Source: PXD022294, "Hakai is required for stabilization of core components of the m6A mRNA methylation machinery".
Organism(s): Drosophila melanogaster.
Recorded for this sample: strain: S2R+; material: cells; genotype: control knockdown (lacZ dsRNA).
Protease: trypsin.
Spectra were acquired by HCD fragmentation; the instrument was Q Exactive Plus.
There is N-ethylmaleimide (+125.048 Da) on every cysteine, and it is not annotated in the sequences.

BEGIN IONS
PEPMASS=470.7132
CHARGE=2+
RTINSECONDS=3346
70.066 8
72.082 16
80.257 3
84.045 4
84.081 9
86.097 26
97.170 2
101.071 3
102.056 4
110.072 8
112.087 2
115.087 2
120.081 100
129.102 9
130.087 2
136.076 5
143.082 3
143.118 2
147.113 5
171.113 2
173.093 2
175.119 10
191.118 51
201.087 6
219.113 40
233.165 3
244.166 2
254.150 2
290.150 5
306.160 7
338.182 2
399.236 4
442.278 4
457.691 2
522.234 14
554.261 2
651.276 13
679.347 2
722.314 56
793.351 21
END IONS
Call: FAAESEMR
How sure: 99%
Modified residues: none | Formula: C39H61N11O14S | Mass error: -0.2 ppm | Share of listed intensity explained: 73% | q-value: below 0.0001 | Protein match: DNA replication licensing factor Mcm2 (Mcm2, P49735) | Species: Drosophila melanogaster
Ion assignments: 84.045 -> imm E-H2O | 102.056 -> imm E | 112.087 -> imm R-NH3 | 115.087 -> internal AA-CO | 120.081 -> imm F | 143.082 -> internal AA | 173.093 -> internal AE-CO | 175.119 -> y1 | 191.118 -> a2 | 201.087 -> internal AE | 219.113 -> b2 | 290.150 -> b3 | 306.160 -> y2 | 522.234 -> y4 | 651.276 -> y5 | 722.314 -> y6 | 793.351 -> y7